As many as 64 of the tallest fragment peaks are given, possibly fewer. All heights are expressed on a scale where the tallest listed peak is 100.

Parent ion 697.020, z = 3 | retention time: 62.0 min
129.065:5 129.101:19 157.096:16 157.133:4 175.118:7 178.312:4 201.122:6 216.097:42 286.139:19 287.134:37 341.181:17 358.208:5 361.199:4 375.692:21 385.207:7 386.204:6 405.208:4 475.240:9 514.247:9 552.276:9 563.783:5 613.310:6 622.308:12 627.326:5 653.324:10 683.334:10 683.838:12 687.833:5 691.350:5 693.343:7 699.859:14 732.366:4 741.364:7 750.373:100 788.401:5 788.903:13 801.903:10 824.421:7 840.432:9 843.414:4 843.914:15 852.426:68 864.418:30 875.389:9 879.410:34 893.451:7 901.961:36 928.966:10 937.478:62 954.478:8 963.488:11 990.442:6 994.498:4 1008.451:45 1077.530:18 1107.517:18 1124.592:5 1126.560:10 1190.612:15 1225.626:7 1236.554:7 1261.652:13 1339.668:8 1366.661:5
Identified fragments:
ion	m/z
y1	175.118
internal-VT	201.122
b2	216.097
b3	287.134
a4	358.208
y6++	375.692
b4	386.204
y3	405.208
y4	552.276
b11++	563.783
y5	653.324
y12++	699.859
y6-H2O	732.366
y6	750.373
y14++	801.903
y15-H2O++	843.414
y15-NH3++	843.914
y15++	852.426
y7	864.418
b17++	893.451
y16++	901.961
y17-NH3++	928.966
y17++	937.478
y8	963.488
y18++	994.498
y9	1077.530
b11	1126.560
y10	1190.612
b12	1225.626
y11	1261.652
b13	1339.668
Top hit: TNAVTGFHALNVNPTFTER
Certainty: 0.99
Next best: none close
Modifications: none | Chemical formula: C92H141N27O29 | Intensity explained: 63% | Backbone bonds with an ion: 17 of 18 | Order not fixed by the main ion series: G6-F7
Probable second peptide in the scan: GVEVEEGAFNWR/2 at m/z 696.83, with b2 157.096, b3 286.139, y2 361.199, b4 385.207, y3 475.240, b5 514.247, y4 622.308, y5 693.343, y7 879.410, y8 1008.451, y9 1107.517, y10 1236.554

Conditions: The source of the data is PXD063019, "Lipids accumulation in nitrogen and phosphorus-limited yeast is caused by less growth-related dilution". Species in the dataset: Yarrowia lipolytica and Rhodotorula toruloides. Sample conditions: strain: IFO0880; material: cells; method: label-free data-dependent acquisition, Orbitrap Fusion Lumos. The peptides come from proteins digested with trypsin. The data were collected using HCD fragmentation.